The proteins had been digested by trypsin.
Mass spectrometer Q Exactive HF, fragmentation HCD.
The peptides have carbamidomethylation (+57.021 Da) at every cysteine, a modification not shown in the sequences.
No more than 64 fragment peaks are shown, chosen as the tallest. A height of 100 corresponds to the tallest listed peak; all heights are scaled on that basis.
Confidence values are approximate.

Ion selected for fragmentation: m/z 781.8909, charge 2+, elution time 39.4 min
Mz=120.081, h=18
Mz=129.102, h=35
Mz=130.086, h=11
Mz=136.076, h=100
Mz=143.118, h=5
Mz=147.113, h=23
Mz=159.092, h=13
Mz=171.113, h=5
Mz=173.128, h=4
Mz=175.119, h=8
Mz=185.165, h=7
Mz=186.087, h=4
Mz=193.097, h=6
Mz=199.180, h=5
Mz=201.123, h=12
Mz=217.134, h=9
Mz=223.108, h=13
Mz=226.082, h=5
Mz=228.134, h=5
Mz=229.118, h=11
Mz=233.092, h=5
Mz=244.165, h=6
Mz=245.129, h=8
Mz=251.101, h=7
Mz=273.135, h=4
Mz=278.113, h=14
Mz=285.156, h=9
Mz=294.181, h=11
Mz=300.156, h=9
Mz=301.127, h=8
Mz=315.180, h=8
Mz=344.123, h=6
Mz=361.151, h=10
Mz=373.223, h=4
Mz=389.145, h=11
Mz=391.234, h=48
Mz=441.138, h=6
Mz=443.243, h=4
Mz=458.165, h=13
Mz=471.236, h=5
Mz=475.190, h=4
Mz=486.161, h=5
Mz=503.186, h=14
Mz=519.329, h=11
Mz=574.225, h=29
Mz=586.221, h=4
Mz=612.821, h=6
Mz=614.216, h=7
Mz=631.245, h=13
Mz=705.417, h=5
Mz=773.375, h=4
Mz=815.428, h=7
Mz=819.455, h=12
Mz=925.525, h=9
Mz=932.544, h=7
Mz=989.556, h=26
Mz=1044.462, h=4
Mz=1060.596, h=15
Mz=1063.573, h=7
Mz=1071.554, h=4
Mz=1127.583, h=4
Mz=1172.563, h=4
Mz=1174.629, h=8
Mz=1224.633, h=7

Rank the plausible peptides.
(-17.03)-QNYNAGLNWKPFK (0.99)

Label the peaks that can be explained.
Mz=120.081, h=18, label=immonium F
Mz=129.102, h=35, label=y1-H2O
Mz=130.086, h=11, label=y1-NH3
Mz=136.076, h=100, label=immonium Y
Mz=143.118, h=5, label=internal-GL-CO
Mz=147.113, h=23, label=y1
Mz=159.092, h=13, label=immonium W
Mz=171.113, h=5, label=internal-GL
Mz=173.128, h=4, label=unknown
Mz=175.119, h=8, label=unknown
Mz=185.165, h=7, label=unknown
Mz=186.087, h=4, label=internal-NA
Mz=193.097, h=6, label=unknown
Mz=199.180, h=5, label=unknown
Mz=201.123, h=12, label=unknown
Mz=217.134, h=9, label=internal-PF-CO
Mz=223.108, h=13, label=unknown
Mz=226.082, h=5, label=b2
Mz=228.134, h=5, label=internal-LN
Mz=229.118, h=11, label=unknown
Mz=233.092, h=5, label=unknown
Mz=244.165, h=6, label=unknown
Mz=245.129, h=8, label=internal-PF
Mz=251.101, h=7, label=unknown
Mz=273.135, h=4, label=internal-NW-CO
Mz=278.113, h=14, label=internal-NY
Mz=285.156, h=9, label=internal-GLN
Mz=294.181, h=11, label=y2
Mz=300.156, h=9, label=unknown
Mz=301.127, h=8, label=internal-NW
Mz=315.180, h=8, label=internal-WK
Mz=344.123, h=6, label=unknown
Mz=361.151, h=10, label=a3
Mz=373.223, h=4, label=y3-H2O
Mz=389.145, h=11, label=b3
Mz=391.234, h=48, label=y3
Mz=441.138, h=6, label=unknown
Mz=443.243, h=4, label=unknown
Mz=458.165, h=13, label=unknown
Mz=471.236, h=5, label=internal-GLNW
Mz=475.190, h=4, label=a4
Mz=486.161, h=5, label=b4-NH3
Mz=503.186, h=14, label=b4
Mz=519.329, h=11, label=y4
Mz=574.225, h=29, label=b5
Mz=586.221, h=4, label=unknown
Mz=612.821, h=6, label=unknown
Mz=614.216, h=7, label=b6-NH3
Mz=631.245, h=13, label=b6
Mz=705.417, h=5, label=y5
Mz=773.375, h=4, label=parent-NH3++
Mz=815.428, h=7, label=unknown
Mz=819.455, h=12, label=y6
Mz=925.525, h=9, label=unknown
Mz=932.544, h=7, label=y7
Mz=989.556, h=26, label=y8
Mz=1044.462, h=4, label=b9
Mz=1060.596, h=15, label=y9
Mz=1063.573, h=7, label=unknown
Mz=1071.554, h=4, label=unknown
Mz=1127.583, h=4, label=unknown
Mz=1172.563, h=4, label=b10
Mz=1174.629, h=8, label=y10
Mz=1224.633, h=7, label=unknown

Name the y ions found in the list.
y1, y2, y3, y4, y5, y6, y7, y8, y9 and y10.

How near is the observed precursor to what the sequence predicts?
The m/z calculates to 781.8912, so the error is -0.3 ppm.

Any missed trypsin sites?
The peptide contains none.

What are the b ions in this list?
b2, b3, b4, b5, b6, b9 and b10.